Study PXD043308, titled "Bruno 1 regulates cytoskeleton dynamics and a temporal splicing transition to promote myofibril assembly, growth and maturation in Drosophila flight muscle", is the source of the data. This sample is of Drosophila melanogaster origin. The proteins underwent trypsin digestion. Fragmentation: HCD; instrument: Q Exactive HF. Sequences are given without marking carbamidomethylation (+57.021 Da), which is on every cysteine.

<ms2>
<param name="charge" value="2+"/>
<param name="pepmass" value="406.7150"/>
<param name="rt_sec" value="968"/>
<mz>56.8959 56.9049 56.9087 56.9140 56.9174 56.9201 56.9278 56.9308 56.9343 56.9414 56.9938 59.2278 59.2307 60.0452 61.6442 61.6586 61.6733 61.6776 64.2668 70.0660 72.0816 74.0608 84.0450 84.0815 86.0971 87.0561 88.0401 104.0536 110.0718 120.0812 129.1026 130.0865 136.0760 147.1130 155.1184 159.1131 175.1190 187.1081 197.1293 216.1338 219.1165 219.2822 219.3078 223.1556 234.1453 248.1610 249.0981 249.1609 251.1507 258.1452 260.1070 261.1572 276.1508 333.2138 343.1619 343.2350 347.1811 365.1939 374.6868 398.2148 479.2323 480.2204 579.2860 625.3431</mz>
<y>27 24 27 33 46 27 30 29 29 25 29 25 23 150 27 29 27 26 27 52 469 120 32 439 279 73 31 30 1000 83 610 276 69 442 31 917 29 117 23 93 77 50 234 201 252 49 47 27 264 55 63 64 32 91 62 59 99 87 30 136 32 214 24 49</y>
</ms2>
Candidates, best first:
#1 HLNDVSK, 90%
Elemental formula: C34H57N11O12 | Monoisotopic mass: 811.4188 Da | Intensity explained: 76% | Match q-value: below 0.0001 | Protein: Translation initiation factor eIF2B subunit alpha (eIF2Balpha, Q9VAD4) | Location: 263-269 | Neutral mass: 811.415 Da | Order not fixed by the main ion series: H1-L2
Interpreted peaks:
  110.07 imm(H)
  159.11 internal-VS-CO
  129.10 y_1-H2O
  72.08 imm(V)
  147.11 y_1
  84.08 imm(K-NH3)
  86.10 imm(L/I)
  130.09 y_1-NH3
  251.15 b_2
  234.15 y_2
  480.22 b_4
  223.16 a_2
  60.05 imm(S)
  187.11 internal-VS
  347.18 b_3-H2O
  216.13 y_2-H2O
  333.21 y_3
  365.19 b_3
  87.06 imm(N)
  343.16 internal-LND
  88.04 imm(D)
  579.29 b_5